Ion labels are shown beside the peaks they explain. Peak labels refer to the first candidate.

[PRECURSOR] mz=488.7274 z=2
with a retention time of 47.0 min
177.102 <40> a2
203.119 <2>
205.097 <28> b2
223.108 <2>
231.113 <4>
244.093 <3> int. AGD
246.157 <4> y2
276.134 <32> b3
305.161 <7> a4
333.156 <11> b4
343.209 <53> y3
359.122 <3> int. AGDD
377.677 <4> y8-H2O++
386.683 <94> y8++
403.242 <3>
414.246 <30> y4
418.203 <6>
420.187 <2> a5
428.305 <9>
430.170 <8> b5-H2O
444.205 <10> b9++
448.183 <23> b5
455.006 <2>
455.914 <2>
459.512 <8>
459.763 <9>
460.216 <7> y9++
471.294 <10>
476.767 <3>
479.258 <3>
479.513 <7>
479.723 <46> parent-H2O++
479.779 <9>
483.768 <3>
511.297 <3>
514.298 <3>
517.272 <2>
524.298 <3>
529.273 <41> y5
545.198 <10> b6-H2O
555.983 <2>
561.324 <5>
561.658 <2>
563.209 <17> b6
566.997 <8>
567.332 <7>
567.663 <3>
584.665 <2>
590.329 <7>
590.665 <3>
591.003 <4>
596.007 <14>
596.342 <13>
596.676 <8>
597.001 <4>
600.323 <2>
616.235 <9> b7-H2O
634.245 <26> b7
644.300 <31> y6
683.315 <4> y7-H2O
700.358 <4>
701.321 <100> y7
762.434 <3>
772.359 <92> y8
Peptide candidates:
  GFAGDDAPRA, 99%
PTMs: none
Chemical formula: C41H61N13O15
Monoisotopic mass: 975.4410 Da
Cleavages seen: 9 of 9
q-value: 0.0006
Neutral mass: 975.440 Da
Order not fixed by the main ion series: none

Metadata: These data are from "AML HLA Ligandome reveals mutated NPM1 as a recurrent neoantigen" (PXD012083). The sample was sourced from Homo sapiens. These are peptides measured without any protease digest. Note that fragmentation was by CID.